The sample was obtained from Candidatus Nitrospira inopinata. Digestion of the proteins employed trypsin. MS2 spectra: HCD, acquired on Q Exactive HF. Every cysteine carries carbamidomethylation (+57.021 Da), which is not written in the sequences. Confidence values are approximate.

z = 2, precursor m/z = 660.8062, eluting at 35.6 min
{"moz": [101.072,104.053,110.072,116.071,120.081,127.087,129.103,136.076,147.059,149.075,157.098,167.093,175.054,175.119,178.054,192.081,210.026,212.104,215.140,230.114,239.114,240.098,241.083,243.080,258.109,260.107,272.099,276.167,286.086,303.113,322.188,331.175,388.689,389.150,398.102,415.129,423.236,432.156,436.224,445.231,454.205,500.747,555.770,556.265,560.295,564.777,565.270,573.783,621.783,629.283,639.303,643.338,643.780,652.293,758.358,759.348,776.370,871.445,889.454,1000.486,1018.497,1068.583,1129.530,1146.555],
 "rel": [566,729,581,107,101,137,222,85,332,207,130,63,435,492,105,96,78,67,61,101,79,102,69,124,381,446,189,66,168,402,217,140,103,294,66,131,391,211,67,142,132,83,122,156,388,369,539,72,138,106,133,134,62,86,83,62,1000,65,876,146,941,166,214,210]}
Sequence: (+43.01)-MQELDTHTFR
Match confidence: probable
Runners-up: n/a
Monoisotopic mass: 1319.5928 Da; Share of listed intensity explained: 75%; Bonds covered: 9 of 9; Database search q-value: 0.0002; Protein match: Glutamate dehydrogenase (gdhA, A0A0S4KV11); Residues: 1-10; Organism: Candidatus Nitrospira; Measured neutral mass: 1319.598 Da
Ions assigned: 101.072 = Q immonium, 104.053 = M immonium, 110.072 = H immonium, 120.081 = F immonium, 147.059 = a1, 175.054 = b1, 175.119 = y1, 230.114 = int. QE-28, 239.114 = int. TH, 240.098 = int. QE-18, 258.109 = int. QE, 286.086 = b2-17, 303.113 = b2, 322.188 = y2, 331.175 = y5^2, 388.689 = y6^2, 415.129 = b3-17, 423.236 = y3, 432.156 = b3, 436.224 = y7-18^2, 445.231 = y7^2, 500.747 = y8-18^2, 560.295 = y4, 564.777 = y9-18^2, 565.270 = y9-17^2, 573.783 = y9^2, 643.338 = y5-18, 652.293 = precursor-17^2, 758.358 = y6-18, 759.348 = y6-17, 776.370 = y6, 871.445 = y7-18, 889.454 = y7, 1000.486 = y8-18, 1018.497 = y8, 1129.530 = y9-17, 1146.555 = y9